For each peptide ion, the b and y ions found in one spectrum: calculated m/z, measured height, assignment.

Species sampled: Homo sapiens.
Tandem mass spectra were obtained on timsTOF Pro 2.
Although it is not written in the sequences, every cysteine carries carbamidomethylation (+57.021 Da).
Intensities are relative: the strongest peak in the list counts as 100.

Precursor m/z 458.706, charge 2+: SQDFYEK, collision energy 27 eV
  216.098/23% "b2+"
  276.155/91% "y2+"
  331.125/10% "b3+"
  439.219/100% "y3+"
  586.287/66% "y4+"
  701.314/88% "y5+"
  829.373/12% "y6+"

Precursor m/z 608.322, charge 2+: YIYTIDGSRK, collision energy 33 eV
  277.155/40% "b2+"
  390.246/21% "y3+"
  440.218/11% "b3+"
  447.267/66% "y4+"
  541.266/10% "b4+"
  562.294/51% "y5+"
  654.350/8% "b5+"
  675.378/27% "y6+"
  769.377/6% "b6+"
  776.426/100% "y7+"
  826.398/23% "b7+"
  939.489/98% "y8+"
  1052.573/2% "y9+"
  1069.531/15% "b9+"

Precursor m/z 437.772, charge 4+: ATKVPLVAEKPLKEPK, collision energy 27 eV
  244.166/47% "y2+"
  301.187/22% "b3+"
  373.208/76% "y3+"
  400.255/44% "b4+"
  484.792/90% "y8++"
  497.308/38% "b5+"
  501.303/77% "y4+"
  520.311/52% "y9++"
  569.845/58% "y10++"
  610.392/93% "b6+"
  614.387/42% "y5+"
  626.387/62% "y11++"
  674.914/100% "y12++"
  711.440/95% "y6+"
  839.535/60% "y7+"
  968.578/22% "y8+"
  1039.615/42% "y9+"
  1138.683/46% "y10+"

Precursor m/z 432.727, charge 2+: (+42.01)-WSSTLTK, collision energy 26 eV
  248.160/75% "y2+"
  316.129/45% "b2+"
  361.245/76% "y3+"
  403.161/60% "b3+"
  504.209/100% "b4+"
  617.293/82% "b5+"
  718.341/45% "b6+"